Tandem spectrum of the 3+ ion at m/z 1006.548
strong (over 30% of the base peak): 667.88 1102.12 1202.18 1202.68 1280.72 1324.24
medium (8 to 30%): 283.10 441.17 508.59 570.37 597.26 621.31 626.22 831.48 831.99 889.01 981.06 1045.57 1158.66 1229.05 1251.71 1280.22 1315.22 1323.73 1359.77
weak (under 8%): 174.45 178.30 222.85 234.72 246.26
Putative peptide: EGNASGVSLLEALDTILPPTRPTDK(cam)PLR 35%
Observed mass: 3016.622 Da
Marked peaks: 570.37 = y4, 667.88 = y11^2, 831.48 = y14^2, 981.06 = y17^2, 1045.57 = y18^2, 1102.12 = y19^2, 1158.66 = y20^2, 1202.18 = y21^2, 1251.71 = y22^2, 1280.22 = y23^2, 1323.73 = y24^2, 1315.22 = y24-NH3^2, 283.10 = b3-H2O, 441.17 = b5-H2O, 597.26 = b7-H2O, 831.99 = y14^2 isotope, 1202.68 = y21^2 isotope, 1280.72 = y23^2 isotope, 1324.24 = y24^2 isotope

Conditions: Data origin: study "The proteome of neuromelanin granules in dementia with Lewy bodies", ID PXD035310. The sample material stems from Homo sapiens. The protease used was trypsin. Data were collected with HCD fragmentation on Orbitrap Fusion Lumos.